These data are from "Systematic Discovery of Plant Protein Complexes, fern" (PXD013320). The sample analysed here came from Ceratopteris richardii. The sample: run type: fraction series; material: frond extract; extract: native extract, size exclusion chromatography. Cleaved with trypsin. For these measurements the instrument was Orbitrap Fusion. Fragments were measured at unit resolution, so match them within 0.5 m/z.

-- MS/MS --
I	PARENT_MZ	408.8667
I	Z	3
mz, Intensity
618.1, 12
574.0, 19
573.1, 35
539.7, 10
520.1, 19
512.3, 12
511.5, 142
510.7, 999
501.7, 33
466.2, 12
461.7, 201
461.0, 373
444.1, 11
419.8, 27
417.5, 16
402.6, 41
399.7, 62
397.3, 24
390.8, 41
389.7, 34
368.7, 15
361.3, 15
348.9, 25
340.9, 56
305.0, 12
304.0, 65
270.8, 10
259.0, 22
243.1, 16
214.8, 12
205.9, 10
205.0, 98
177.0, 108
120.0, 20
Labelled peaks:
m/z 461.0: y(8)(2+)
m/z 510.7: y(9)(2+) +V
m/z 340.9: y(9)(3+)
m/z 205.0: b(2) +GF
m/z 304.0: b(3) +V
m/z 501.7: y(9)-18(2+)
m/z 177.0: a(2)
What it could be:
  GFVSEEESGKR, probability 90%
Calculated mass: 1223.5782 Da; Mass error: +0.0 ppm; Intensity explained: 66%; Precursor neutral mass: 1223.578 Da; Order not fixed by the main ion series: G1-F2, S4-R11